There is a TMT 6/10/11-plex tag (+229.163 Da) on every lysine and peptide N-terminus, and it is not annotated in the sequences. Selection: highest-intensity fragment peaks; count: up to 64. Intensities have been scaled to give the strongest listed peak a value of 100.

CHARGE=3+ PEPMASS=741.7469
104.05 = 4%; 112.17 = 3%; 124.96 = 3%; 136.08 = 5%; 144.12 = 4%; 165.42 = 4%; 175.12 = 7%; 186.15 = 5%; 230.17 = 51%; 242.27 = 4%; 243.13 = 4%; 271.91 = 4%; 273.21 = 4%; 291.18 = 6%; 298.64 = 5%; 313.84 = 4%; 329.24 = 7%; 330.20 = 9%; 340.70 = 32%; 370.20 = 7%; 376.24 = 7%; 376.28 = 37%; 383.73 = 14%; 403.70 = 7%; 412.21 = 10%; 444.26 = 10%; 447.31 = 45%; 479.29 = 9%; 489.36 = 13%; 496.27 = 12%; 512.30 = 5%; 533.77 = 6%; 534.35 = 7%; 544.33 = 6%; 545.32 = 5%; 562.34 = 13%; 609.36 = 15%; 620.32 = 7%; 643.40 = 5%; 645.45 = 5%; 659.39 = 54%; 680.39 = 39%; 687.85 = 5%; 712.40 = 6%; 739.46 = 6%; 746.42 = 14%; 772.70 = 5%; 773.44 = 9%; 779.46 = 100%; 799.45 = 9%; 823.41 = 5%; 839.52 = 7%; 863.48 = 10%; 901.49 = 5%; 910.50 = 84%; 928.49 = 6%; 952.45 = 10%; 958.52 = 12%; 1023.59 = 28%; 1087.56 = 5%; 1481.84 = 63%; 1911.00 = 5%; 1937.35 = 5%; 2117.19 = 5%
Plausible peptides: {"HEIAVMLLEGGANPDAK": 0.99}
Monoisotopic mass: 2222.2135 Da
Intensity explained: 63%
Cleavages seen: 14 of 16
Species: Canis lupus
Measured neutral mass: 2222.219 Da
Residues whose order the peaks leave open: H1-E2, G11-A12
Peak annotations: 104.05 is Imm-M, 230.17 is intact tag, 243.13 is internal EI, 330.20 is y4++, 340.70 is b4++, 376.28 is y1, 447.31 is y2, 496.27 is b2, 512.30 is b7++, 544.33 is y3-H2O, 545.32 is y3-NH3, 562.34 is y3, 609.36 is b3, 659.39 is y4, 680.39 is b4, 773.44 is y5, 779.46 is b5, 901.49 is y7, 910.50 is b6, 958.52 is y8, 1023.59 is b7, 1087.56 is y9

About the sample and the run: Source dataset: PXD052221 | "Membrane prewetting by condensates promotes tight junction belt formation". Species sampled: Canis lupus familiaris. Time-resolved APEX2 proximity proteomics of ZO-1 in MDCK-II cells after a calcium switch, to follow how tight junction composition changes during belt assembly. Samples are compared with the calcium-depleted state (time zero) using TMT10plex labelling. Experimental condition: strain: MDCK-II. Enzyme used for proteolysis: trypsin. What were the spectra measured on? Orbitrap Fusion Lumos.